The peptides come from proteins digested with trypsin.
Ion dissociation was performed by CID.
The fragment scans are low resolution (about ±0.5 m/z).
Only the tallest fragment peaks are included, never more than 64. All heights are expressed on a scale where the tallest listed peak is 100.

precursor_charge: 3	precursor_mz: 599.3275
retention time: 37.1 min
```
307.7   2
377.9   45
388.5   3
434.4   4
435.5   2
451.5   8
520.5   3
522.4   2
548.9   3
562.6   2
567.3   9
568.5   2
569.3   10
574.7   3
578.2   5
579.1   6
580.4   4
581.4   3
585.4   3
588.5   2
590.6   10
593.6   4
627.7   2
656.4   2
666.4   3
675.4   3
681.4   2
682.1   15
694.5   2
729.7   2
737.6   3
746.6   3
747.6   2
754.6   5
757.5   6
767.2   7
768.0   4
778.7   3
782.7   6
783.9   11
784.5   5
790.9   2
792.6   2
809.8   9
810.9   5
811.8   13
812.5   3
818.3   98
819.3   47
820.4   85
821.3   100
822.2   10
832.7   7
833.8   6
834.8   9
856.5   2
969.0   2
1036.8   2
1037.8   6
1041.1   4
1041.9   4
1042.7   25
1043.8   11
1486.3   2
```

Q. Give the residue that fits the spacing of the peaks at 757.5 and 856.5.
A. For a gap of 99.0, the match is valine (V), with residue mass 99.1.

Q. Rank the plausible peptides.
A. (+304.21)-EYC(+57.02)VADFK(+304.21)R
Reliability: secure, 99%

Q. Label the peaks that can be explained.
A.
* 754.6 = y3 +FK(+304.21)R
* 377.9 = y3^2+
* 520.5 = y6^2+ +VAD
* 682.1 = y8^2+ +YC(+57.02)
* 434.4 = b1 +(+304.21)-E
* 757.5 = b3 +YC(+57.02)
* 856.5 = b4 +V
* 1042.7 = b6 +AD
* 811.8 = b8^2+ +FK(+304.21)
* 590.6 = y2-17
* 569.3 = a2
* 1043.8 = b6 isotope

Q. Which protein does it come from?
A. Threonylcarbamoyladenosine tRNA methylthiotransferase (CDKAL1, Q5VV42), residues 336 to 344.